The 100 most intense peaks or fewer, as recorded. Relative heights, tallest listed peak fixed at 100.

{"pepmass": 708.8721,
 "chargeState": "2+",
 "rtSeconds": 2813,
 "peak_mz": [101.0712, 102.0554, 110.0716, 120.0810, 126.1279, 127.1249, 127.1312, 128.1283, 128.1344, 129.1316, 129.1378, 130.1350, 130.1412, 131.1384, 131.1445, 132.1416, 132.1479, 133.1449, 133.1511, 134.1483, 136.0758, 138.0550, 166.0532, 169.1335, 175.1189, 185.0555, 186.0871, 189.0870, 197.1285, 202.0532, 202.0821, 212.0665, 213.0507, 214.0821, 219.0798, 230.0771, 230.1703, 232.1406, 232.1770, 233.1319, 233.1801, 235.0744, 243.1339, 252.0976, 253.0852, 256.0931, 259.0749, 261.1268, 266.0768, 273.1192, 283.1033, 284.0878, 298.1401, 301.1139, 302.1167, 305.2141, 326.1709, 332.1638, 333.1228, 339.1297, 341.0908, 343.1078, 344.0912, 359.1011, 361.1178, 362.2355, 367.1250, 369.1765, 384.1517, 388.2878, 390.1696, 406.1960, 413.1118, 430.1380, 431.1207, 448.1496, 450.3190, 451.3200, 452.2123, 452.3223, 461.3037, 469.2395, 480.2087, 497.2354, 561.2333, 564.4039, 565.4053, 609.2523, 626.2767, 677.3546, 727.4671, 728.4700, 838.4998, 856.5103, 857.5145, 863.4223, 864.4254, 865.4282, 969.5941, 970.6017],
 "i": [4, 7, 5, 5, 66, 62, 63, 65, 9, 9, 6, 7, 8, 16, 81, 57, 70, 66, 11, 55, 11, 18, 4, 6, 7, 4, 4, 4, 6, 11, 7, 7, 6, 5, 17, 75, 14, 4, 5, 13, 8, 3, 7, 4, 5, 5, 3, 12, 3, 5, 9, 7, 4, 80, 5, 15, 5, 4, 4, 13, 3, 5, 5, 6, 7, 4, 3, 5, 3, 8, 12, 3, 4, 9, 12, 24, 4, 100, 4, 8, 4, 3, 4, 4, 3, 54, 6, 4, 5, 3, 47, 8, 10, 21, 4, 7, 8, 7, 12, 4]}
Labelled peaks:
ion	m/z
y1	451.3200
y2	564.4039
y3	727.4671
y4	856.5103
y5	969.5941
b2	230.0771
b3	301.1139
b4	448.1496
b5	561.2333
y4-H2O	838.4998
b2-H2O	212.0665
b2-NH3	213.0507
b3-H2O	283.1033
b3-NH3	284.0878
b4-CH4SO	384.1517
b4-H2O	430.1380
b4-NH3	431.1207
b5-CH4SO	497.2354
b6-CH4SO	626.2767
a2	202.0821
a3	273.1192
int NA	186.0871
int AM[+15.9949]	219.0798
int M[+15.9949]L-CO	233.1319
int LE	243.1339
int M[+15.9949]L	261.1268
int AM[+15.9949]L	332.1638
int NAM[+15.9949]	333.1228
int M[+15.9949]LE	390.1696
int LEY	406.1960
imm E	102.0554
imm Y	136.0758
whole tag	305.2141
tag reporter	126.1279
tag reporter	127.1249
tag reporter	127.1312
tag reporter	128.1283
tag reporter	128.1344
tag reporter	129.1316
tag reporter	129.1378
tag reporter	130.1350
tag reporter	130.1412
tag reporter	131.1384
tag reporter	131.1445
tag reporter	132.1416
tag reporter	132.1479
tag reporter	133.1449
tag reporter	133.1511
tag reporter	134.1483
b3 isotope	302.1167
y1 isotope	452.3223
y2 isotope	565.4053
y3 isotope	728.4700
y4 isotope	857.5145
y5 isotope	970.6017
Possible identities: {"DNAM[+15.9949]LEYLK[+304.2071]": 0.99}
Modifications: oxidation on M4 and a TMTpro tag on K9; Chemical formula: C56[13C]7H102N12[15N]2O20S; Mass error: +0.4 ppm; Explained intensity: 83%; Precursor neutral mass: 1415.730 Da; Order taken from the database: D1-N2

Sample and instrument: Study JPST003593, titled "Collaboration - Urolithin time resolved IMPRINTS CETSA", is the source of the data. The sample derives from Homo sapiens. The digest was prepared with trypsin. The mass spectrometer used was Q Exactive, with HCD as the fragmentation method.